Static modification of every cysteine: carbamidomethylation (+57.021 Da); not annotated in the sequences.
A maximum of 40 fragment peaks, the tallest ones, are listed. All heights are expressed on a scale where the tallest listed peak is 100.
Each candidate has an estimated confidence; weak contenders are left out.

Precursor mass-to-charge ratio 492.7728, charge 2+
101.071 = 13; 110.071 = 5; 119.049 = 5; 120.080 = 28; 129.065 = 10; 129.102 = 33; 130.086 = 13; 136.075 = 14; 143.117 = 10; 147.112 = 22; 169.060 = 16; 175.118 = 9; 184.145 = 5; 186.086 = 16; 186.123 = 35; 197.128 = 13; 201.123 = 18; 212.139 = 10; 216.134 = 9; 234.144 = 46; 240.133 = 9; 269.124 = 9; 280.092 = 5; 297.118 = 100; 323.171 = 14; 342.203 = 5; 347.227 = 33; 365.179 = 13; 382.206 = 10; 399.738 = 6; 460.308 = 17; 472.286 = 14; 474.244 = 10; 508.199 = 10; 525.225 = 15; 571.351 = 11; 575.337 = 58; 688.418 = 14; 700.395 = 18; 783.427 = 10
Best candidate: (pyro)-QGQIDILSK, 0.99
Calculated mass: 983.5288 Da
Error: +2.3 ppm
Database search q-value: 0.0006
Residues the ladder does not order: Q1-G2
Explained peaks:
101.071 = 13 imm Q; 110.071 = 5 ?; 119.049 = 5 ?; 120.080 = 28 ?; 129.065 = 10 ?; 129.102 = 33 y(1)-H2O; 130.086 = 13 y(1)-NH3; 136.075 = 14 ?; 143.117 = 10 ?; 147.112 = 22 y(1); 169.060 = 16 b(2); 175.118 = 9 ?; 184.145 = 5 ?; 186.086 = 16 int. GQ; 186.123 = 35 ?; 197.128 = 13 ?; 201.123 = 18 int. LS; 212.139 = 10 ?; 216.134 = 9 y(2)-H2O; 234.144 = 46 y(2); 240.133 = 9 ?; 269.124 = 9 a(3); 280.092 = 5 b(3)-NH3; 297.118 = 100 b(3); 323.171 = 14 ?; 342.203 = 5 int. IDI; 347.227 = 33 y(3); 365.179 = 13 ?; 382.206 = 10 ?; 399.738 = 6 y(7)-H2O++; 460.308 = 17 y(4); 472.286 = 14 ?; 474.244 = 10 ?; 508.199 = 10 b(5)-NH3; 525.225 = 15 b(5); 571.351 = 11 ?; 575.337 = 58 y(5); 688.418 = 14 y(6); 700.395 = 18 ?; 783.427 = 10 ?

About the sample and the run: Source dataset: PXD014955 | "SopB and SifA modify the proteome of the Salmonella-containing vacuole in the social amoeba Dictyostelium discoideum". Species in the dataset: Dictyostelium discoideum and Salmonella enterica subsp. enterica serovar Typhimurium str. 14028S. Sample conditions: fraction: gel slice 2. Proteolytic enzyme: trypsin. Tandem mass spectra were obtained on Q Exactive by means of HCD fragmentation.